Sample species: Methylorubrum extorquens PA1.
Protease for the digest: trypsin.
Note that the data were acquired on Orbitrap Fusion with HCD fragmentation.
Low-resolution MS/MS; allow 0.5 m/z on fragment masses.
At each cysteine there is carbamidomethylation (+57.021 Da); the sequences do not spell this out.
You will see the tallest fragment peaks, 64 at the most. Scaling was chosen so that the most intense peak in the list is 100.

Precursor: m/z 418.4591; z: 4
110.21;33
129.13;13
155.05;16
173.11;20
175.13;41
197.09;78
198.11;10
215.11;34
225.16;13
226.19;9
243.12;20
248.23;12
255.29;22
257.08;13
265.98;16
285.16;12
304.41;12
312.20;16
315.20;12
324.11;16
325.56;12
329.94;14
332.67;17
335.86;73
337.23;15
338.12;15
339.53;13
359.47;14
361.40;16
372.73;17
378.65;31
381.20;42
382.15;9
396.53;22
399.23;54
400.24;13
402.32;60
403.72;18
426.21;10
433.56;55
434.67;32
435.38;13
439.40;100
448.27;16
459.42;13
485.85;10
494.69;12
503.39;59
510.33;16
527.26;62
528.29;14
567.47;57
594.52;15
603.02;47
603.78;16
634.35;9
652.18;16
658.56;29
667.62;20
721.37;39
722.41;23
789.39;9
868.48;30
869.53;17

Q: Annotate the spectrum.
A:
y1 +R	175.13
y2 +H	312.20
y3 +S	399.23
y4 +Q	527.26
y5 2+ +H	332.67
y6 +G	721.37
y6 2+	361.40
y7 +F	868.48
y8 2+ +H	503.39
y8 3+	335.86
y10 2+ +GA	567.47
y10 3+	378.65
y11 2+ +A	603.02
y12 2+ +E	667.62
b2 +(pyro)-QL	225.16
b8 2+	402.32
a2	197.09
a5 or y4-NH3	510.33
imm(H)	110.21
y3 13C	400.24
y4 13C	528.29
y6 13C	722.41
y7 13C	869.53

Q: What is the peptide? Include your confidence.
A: (pyro)-QLLEAGAHFGHQSHR
Estimated confidence: almost certain, 99%
Other contenders: none close

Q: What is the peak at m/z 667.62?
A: The peak at m/z 667.62 is y12 2+: the last 12 residues (EAGAHFGHQSHR), charge 2+.

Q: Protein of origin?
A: Small ribosomal subunit protein uS2 (rpsB, A9W4G3), residues 9 to 23.